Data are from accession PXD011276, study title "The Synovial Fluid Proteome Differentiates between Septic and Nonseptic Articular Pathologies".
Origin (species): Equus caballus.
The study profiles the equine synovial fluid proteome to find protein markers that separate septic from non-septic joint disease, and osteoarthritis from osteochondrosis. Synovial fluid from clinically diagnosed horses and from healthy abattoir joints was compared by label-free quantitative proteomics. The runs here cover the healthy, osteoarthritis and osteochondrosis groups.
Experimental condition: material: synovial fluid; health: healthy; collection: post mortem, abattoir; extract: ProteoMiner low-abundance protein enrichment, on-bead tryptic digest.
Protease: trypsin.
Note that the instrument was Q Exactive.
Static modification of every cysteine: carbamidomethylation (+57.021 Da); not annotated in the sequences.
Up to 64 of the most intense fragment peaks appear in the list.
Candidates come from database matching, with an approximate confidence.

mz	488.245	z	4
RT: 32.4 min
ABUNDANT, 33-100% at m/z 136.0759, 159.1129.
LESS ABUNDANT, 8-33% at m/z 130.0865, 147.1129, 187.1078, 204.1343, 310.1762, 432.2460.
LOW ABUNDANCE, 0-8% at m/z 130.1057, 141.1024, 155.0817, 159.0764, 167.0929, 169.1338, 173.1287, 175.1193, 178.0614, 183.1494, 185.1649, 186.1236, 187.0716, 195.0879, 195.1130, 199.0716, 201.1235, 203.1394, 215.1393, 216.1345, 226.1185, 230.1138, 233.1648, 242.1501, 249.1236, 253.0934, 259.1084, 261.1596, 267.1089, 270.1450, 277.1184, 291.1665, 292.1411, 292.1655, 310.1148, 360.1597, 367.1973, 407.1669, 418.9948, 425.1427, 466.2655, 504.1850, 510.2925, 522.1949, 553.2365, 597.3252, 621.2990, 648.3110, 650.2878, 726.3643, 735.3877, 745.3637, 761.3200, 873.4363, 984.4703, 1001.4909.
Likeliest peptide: SVPGHDDKIQFESSLYK
Certainty: 0.99
Molecular formula: C87H132N22O29; Intensity explained: 73%; Backbone bonds with an ion: 8 of 16; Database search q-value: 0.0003; Order not shown by the fragments: S1-V2, P3-I9, S14-L15
Peak annotations: 159.1129 = a2; 136.0759 = Y immonium; 147.1129 = y1; 130.0865 = y1-17; 310.1762 = y2; 187.1078 = b2; 195.0879 = internal GH; 522.1949 = internal PGHDD; 597.3252 = y5; 873.4363 = y7; 407.1669 = internal PGHD; 650.2878 = internal PGHDDK; 726.3643 = y6; 277.1184 = internal FE; 292.1411 = internal PGH; 253.0934 = internal HD; 155.0817 = internal PG; 173.1287 = internal SL-28; 201.1235 = internal SL; 249.1236 = internal FE-28; 167.0929 = internal GH-28; 510.2925 = y4; 242.1501 = internal IQ; 1001.4909 = y8; 259.1084 = internal FE-18; 425.1427 = internal GHDD; 984.4703 = y8-17; 310.1148 = internal GHD; 292.1655 = y2-18